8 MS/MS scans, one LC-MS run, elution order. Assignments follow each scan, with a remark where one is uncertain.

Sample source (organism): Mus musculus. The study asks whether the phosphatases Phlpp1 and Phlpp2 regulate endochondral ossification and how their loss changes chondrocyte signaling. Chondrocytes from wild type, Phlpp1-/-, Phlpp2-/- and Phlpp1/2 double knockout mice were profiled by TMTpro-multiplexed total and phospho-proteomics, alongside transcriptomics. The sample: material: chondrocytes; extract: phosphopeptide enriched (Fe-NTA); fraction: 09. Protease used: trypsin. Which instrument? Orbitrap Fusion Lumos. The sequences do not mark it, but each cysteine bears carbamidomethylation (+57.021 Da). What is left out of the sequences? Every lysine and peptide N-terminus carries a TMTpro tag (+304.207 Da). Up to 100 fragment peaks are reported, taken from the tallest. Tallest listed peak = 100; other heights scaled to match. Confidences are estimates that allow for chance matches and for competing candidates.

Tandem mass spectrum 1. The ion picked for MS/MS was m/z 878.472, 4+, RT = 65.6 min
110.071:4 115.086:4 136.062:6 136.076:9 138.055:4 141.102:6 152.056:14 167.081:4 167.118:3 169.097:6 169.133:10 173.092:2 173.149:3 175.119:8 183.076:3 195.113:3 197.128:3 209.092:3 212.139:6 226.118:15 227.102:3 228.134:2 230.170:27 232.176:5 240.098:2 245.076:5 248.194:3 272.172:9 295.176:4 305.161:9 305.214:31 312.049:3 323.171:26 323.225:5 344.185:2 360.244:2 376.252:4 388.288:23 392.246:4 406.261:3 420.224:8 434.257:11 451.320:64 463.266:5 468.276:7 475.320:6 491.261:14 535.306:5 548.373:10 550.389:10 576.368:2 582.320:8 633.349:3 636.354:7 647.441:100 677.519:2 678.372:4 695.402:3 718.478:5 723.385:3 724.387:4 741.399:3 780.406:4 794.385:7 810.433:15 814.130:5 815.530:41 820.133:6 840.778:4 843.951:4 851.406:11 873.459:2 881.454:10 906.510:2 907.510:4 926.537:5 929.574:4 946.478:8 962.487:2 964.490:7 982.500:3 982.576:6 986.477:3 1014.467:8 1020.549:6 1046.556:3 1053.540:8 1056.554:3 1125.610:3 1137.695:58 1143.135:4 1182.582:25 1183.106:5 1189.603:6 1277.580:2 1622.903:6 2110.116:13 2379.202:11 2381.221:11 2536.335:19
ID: ETTSGTTAEPVKNNS(+79.97)PAPPQPAPVK
P(correct): 99%
Also possible: none found
Chemical formula: C132[13C]21H252N33[15N]6O51P
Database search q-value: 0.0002
Taxon: Mus musculus
Neutral mass: 3509.859 Da
Peak identities: 451.320 y1 | 550.389 y2 | 647.441 y3 | 718.478 y4 | 815.530 y5 | 1137.695 y8 | 434.257 b1 | 535.306 b2 | 636.354 b3 | 723.385 b4 | 780.406 b5 | 881.454 b6 | 982.500 b7 | 1053.540 b8 | 1182.582 b9 | 964.490 b7-H2O | 406.261 a1 | 323.171 int. PPQ | 420.224 int. PPQP | 491.261 int. PAPPQ | 305.214 cleaved tag

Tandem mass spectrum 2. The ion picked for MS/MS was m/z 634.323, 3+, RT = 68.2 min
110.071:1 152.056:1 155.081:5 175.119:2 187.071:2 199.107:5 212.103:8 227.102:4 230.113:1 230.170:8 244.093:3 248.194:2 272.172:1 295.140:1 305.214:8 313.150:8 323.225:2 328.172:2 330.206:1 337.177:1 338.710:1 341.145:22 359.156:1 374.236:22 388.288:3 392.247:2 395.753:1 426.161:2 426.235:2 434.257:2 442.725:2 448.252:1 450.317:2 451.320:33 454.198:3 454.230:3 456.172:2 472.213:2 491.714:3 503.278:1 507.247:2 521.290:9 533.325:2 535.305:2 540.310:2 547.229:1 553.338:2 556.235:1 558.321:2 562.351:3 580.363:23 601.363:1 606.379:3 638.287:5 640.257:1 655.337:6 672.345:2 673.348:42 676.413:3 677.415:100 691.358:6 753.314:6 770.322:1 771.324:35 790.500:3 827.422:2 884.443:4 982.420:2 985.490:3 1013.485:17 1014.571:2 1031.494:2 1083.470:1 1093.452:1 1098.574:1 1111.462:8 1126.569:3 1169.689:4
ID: S(+79.97)PSDPGGELPEK
P(correct): 98%
Also possible: none found
Chemical formula: C67[13C]14H132N15[15N]4O30P
Taxon: Mus musculus
Neutral mass: 1899.947 Da
Peak identities: 451.320 y1 | 580.363 y2 | 677.415 y3 | 790.500 y4 | 395.753 y4²⁺ | 472.213 b1 | 771.324 b4 | 982.420 b7 | 1111.462 b8 | 562.351 y2-H2O | 330.206 y3-H2O²⁺ | 558.321 b3-H3PO4 | 638.287 b3-H2O | 673.348 b4-H3PO4 | 753.314 b4-H2O | 827.422 b6-H3PO4 | 884.443 b7-H3PO4 | 1013.485 b8-H3PO4 | 1093.452 b8-H2O | 1126.569 b9-H3PO4 | 1083.470 a8 | 155.081 int. PG | 187.071 int. GE | 199.107 int. PE-CO | 212.103 int. PGG | 227.102 int. PE | 244.093 int. GGE | 341.145 int. PGGE | 454.230 int. PGGEL | 305.214 cleaved tag

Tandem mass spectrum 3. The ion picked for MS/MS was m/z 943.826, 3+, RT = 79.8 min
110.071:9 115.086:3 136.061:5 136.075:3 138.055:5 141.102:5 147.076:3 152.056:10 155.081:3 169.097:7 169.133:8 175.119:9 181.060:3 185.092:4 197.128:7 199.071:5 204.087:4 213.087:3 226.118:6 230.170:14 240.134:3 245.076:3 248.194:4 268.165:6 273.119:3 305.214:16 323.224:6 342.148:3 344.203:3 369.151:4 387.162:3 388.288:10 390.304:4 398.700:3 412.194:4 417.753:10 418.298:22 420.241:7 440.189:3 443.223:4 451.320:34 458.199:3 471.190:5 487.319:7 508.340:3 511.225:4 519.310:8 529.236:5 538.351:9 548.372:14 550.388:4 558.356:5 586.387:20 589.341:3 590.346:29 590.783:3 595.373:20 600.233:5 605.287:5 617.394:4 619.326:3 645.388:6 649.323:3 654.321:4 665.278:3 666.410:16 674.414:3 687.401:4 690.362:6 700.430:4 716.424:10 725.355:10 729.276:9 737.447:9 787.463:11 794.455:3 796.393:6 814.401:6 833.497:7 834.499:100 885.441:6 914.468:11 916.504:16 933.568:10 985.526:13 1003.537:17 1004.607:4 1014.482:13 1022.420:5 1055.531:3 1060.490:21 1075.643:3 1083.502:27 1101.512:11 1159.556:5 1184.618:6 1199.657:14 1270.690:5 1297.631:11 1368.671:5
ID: LS(+79.97)ASAAESPVAGGSGGAAAVPAAGSK
P(correct): 98%
Also possible: none found
Chemical formula: C105[13C]14H200N29[15N]4O43P
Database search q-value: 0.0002
Taxon: Mus musculus
Neutral mass: 2828.456 Da
Peak identities: 451.320 y1 | 538.351 y2 | 595.373 y3 | 666.410 y4 | 737.447 y5 | 834.499 y6 | 417.753 y6²⁺ | 933.568 y7 | 1004.607 y8 | 1075.643 y9 | 418.298 b1 | 814.401 b5 | 885.441 b6 | 1014.482 b7 | 1101.512 b8 | 1297.631 b10 | 1368.671 b11 | 487.319 b2-H3PO4 | 558.356 b3-H3PO4 | 645.388 b4-H3PO4 | 725.355 b4-H2O | 716.424 b5-H3PO4 | 796.393 b5-H2O | 787.463 b6-H3PO4 | 916.504 b7-H3PO4 | 1003.537 b8-H3PO4 | 1083.502 b8-H2O | 1199.657 b10-H3PO4 | 1270.690 b11-H3PO4 | 390.304 a1 | 141.102 int. PA-CO | 169.097 int. PA | 169.133 int. PV-CO | 185.092 int. SP | 197.128 int. PV | 240.134 int. PAA | 268.165 int. PVA | 273.119 int. AGGS | 305.214 cleaved tag

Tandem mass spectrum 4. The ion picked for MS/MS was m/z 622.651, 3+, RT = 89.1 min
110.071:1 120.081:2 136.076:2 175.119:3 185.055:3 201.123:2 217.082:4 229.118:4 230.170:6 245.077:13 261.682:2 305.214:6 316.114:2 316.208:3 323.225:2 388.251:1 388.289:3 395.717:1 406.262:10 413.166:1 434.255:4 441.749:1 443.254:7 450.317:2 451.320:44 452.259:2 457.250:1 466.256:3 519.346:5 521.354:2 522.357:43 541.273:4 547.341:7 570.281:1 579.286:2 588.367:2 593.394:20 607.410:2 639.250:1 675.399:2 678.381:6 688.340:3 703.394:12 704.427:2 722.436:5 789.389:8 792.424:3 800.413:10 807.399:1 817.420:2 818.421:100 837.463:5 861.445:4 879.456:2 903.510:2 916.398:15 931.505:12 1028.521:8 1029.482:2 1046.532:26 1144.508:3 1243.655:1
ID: TLS(+79.97)DDLDEAAK
P(correct): 99%
Also possible: none found
Chemical formula: C64[13C]14H131N14[15N]4O31P
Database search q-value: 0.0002
Taxon: Mus musculus
Neutral mass: 1864.931 Da
Peak identities: 451.320 y1 | 522.357 y2 | 261.682 y2²⁺ | 593.394 y3 | 722.436 y4 | 837.463 y5 | 406.262 b1 | 519.346 b2 | 916.398 b5 | 1029.482 b6 | 1144.508 b7 | 704.427 y4-H2O | 588.367 b3-H3PO4 | 703.394 b4-H3PO4 | 818.421 b5-H3PO4 | 931.505 b6-H3PO4 | 1046.532 b7-H3PO4 | 201.123 int. DL-CO | 217.082 int. DE-CO | 229.118 int. DL | 245.077 int. DE | 316.114 int. DEA | 305.214 cleaved tag

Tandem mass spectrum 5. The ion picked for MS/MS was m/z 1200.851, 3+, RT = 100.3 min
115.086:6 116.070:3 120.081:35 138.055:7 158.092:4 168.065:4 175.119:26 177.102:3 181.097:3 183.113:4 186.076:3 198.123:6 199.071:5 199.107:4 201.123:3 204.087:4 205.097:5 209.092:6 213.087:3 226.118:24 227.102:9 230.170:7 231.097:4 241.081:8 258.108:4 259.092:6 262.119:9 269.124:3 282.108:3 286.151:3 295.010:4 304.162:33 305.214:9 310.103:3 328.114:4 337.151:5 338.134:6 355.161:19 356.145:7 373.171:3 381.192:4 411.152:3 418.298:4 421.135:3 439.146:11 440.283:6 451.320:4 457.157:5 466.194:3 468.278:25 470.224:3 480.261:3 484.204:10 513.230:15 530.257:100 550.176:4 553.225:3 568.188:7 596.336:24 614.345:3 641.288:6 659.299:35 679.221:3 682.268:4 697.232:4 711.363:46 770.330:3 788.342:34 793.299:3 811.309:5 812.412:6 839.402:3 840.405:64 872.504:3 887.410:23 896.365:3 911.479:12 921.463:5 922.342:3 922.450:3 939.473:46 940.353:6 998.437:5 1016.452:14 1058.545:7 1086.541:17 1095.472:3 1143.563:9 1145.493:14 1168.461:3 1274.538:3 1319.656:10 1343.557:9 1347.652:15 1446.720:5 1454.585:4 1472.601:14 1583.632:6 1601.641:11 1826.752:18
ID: YQDEVFGGFVTEPQEES(+79.97)EEEVEEPEER
P(correct): 99%
Also possible: none found
Chemical formula: C146[13C]7H224N33[15N]2O63P
Taxon: Mus musculus
Neutral mass: 3599.531 Da
Peak identities: 175.119 y1 | 304.162 y2 | 530.257 y4 | 659.299 y5 | 788.342 y6 | 887.410 y7 | 1016.452 y8 | 1145.493 y9 | 1274.538 y10 | 468.278 b1 | 596.336 b2 | 711.363 b3 | 840.405 b4 | 939.473 b5 | 1086.541 b6 | 1143.563 b7 | 1347.652 b9 | 1446.720 b10 | 158.092 y1-NH3 | 286.151 y2-H2O | 513.230 y4-NH3 | 641.288 y5-H2O | 770.330 y6-H2O | 998.437 y8-H2O | 1343.557 y11-H3PO4 | 1472.601 y12-H3PO4 | 1601.641 y13-H3PO4 | 1826.752 y15-H3PO4 | 921.463 b5-H2O | 922.450 b5-NH3 | 440.283 a1 | 812.412 a4 | 911.479 a5 | 1058.545 a6 | 1319.656 a9 | 177.102 int. FG-CO | 183.113 int. VT-H2O | 198.123 int. PQ-CO | 199.107 int. EP-CO | 201.123 int. VT | 205.097 int. FG | 209.092 int. EP-H2O | 213.087 int. TE-H2O | 226.118 int. PQ | 227.102 int. EP | 231.097 int. TE | 241.081 int. EE-H2O | 258.108 int. QE | 259.092 int. EE | 262.119 int. FGG | 337.151 int. EPQ-H2O | 338.134 int. EEP-H2O | 355.161 int. EPQ | 356.145 int. EEP | 484.204 int. EPQE | 120.081 F immonium | 305.214 cleaved tag

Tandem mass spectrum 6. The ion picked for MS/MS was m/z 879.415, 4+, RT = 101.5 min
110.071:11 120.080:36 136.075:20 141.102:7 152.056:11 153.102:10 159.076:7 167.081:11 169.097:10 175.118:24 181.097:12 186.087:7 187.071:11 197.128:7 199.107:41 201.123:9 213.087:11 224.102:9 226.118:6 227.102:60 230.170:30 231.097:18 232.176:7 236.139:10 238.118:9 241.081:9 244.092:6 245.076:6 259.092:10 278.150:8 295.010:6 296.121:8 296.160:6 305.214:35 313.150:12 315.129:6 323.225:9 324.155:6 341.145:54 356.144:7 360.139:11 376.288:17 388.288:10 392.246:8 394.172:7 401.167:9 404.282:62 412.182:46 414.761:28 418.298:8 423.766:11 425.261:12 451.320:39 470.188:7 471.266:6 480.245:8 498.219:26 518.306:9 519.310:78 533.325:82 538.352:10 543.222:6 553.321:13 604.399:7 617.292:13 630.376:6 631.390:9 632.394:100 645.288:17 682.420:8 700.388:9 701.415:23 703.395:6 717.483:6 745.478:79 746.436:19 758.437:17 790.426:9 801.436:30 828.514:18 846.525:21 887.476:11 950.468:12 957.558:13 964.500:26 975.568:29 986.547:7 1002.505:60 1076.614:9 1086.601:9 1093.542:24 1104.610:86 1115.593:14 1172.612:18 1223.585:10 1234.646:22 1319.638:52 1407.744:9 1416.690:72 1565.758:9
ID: VEPAGEDLGTT(+79.97)PPTSDFPPEEYTFQHLR
P(correct): 50%
Also possible: VEPAGEDLGTTPPTS(+79.97)DFPPEEYTFQHLR (prob. 25%); VEPAGEDLGTTPPT(+79.97)SDFPPEEYTFQHLR (prob. 10%); VEPAGEDLGT(+79.97)TPPTSDFPPEEYTFQHLR (prob. 5%)
Positional isomers that this scan does not fully resolve.
Taxon: Mus musculus
Neutral mass: 3513.631 Da
Peak identities for the first candidate: 175.118 y1 | 425.261 y3 | 553.321 y4 | 700.388 y5 | 801.436 y6 | 964.500 y7 | 1093.542 y8 | 1319.638 y10 | 1416.690 y11 | 404.282 b1 | 533.325 b2 | 630.376 b3 | 701.415 b4 | 758.437 b5 | 887.476 b6 | 1002.505 b7 | 1115.593 b8 | 1172.612 b9 | 376.288 a1 | 226.118 int. PAG | 278.150 int. PPT-H2O | 296.160 int. PPT | 324.155 int. PPE | 356.144 int. PEE | 401.167 int. PTSD | 470.188 int. PAGED | 498.219 int. PPTSD | 645.288 int. PPTSDF | 110.071 H immonium | 120.080 F immonium | 136.075 Y immonium | 305.214 cleaved tag

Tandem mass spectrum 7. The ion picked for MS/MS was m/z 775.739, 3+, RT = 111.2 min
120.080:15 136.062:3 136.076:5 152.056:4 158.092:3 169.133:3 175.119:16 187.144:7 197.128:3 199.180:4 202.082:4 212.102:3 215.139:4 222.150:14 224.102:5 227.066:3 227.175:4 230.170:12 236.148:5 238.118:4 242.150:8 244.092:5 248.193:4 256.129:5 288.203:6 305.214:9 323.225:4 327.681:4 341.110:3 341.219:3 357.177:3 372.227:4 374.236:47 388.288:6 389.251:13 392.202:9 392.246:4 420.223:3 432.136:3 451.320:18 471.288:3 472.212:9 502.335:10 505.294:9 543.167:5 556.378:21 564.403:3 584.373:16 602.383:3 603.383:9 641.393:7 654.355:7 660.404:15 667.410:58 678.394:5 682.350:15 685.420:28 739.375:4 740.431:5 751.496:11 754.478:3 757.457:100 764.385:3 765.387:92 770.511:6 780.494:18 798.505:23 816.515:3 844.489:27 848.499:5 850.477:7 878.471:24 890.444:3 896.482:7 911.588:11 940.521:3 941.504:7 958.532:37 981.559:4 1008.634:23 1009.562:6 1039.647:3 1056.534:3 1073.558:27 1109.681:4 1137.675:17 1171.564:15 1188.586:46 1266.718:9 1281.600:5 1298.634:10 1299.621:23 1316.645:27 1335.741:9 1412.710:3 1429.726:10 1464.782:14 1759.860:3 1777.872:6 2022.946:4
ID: S(+79.97)PLTILQDDNSPGTLTLR
P(correct): 99%
Also possible: none found
Chemical formula: C91[13C]7H167N24[15N]2O36P
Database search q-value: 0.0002
Taxon: Mus musculus
Neutral mass: 2324.195 Da
Peak identities: 175.119 y1 | 288.203 y2 | 389.251 y3 | 502.335 y4 | 603.383 y5 | 660.404 y6 | 757.457 y7 | 844.489 y8 | 958.532 y9 | 1073.558 y10 | 1188.586 y11 | 1316.645 y12 | 1429.726 y13 | 472.212 b1 | 682.350 b3 | 896.482 b5 | 1009.562 b6 | 158.092 y1-NH3 | 372.227 y3-NH3 | 740.431 y7-NH3 | 940.521 y9-H2O | 941.504 y9-NH3 | 1056.534 y10-NH3 | 1171.564 y11-NH3 | 1298.634 y12-H2O | 1299.621 y12-NH3 | 1412.710 y13-NH3 | 471.288 b2-H3PO4 | 584.373 b3-H3PO4 | 685.420 b4-H3PO4 | 765.387 b4-H2O | 798.505 b5-H3PO4 | 878.471 b5-H2O | 911.588 b6-H3PO4 | 1039.647 b7-H3PO4 | 654.355 a3 | 187.144 int. LT-CO | 197.128 int. LT-H2O | 199.180 int. IL-CO | 202.082 int. NS | 215.139 int. LT | 227.175 int. IL | 238.118 int. PGT-H2O | 242.150 int. LQ | 244.092 int. QD | 256.129 int. PGT | 357.177 int. LQD | 432.136 int. DDNS | 305.214 cleaved tag

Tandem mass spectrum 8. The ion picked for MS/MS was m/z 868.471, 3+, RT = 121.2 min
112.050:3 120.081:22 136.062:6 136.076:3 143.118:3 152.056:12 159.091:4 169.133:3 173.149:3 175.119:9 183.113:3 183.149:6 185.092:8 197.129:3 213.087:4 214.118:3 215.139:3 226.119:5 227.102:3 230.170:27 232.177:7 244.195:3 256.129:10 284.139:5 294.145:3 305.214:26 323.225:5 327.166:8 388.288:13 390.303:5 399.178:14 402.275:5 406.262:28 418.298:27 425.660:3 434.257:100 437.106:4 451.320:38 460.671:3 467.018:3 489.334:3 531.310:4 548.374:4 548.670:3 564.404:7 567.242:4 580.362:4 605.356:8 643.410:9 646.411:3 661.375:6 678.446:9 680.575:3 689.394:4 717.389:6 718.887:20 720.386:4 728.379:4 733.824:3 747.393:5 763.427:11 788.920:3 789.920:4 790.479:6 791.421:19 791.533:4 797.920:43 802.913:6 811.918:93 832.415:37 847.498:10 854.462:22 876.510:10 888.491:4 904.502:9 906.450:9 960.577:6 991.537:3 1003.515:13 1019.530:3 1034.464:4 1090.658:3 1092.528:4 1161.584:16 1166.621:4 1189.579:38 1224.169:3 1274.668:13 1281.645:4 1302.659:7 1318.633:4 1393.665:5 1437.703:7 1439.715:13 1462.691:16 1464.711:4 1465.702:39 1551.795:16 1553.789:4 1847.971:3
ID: LPQFGIST(+79.97)PGSDLDINIK
P(correct): 50%
Also possible: LPQFGIS(+79.97)TPGSDLDINIK (prob. 25%); LPQFGISTPGS(+79.97)DLDINIK (prob. 10%)
Positional isomers that this scan does not fully resolve.
Taxon: Mus musculus
Neutral mass: 2602.391 Da
Peak identities for the first candidate: 451.320 y1 | 564.404 y2 | 678.446 y3 | 791.533 y4 | 418.298 b1 | 643.410 b3 | 790.479 b4 | 847.498 b5 | 960.577 b6 | 390.303 a1 | 120.081 F immonium | 305.214 cleaved tag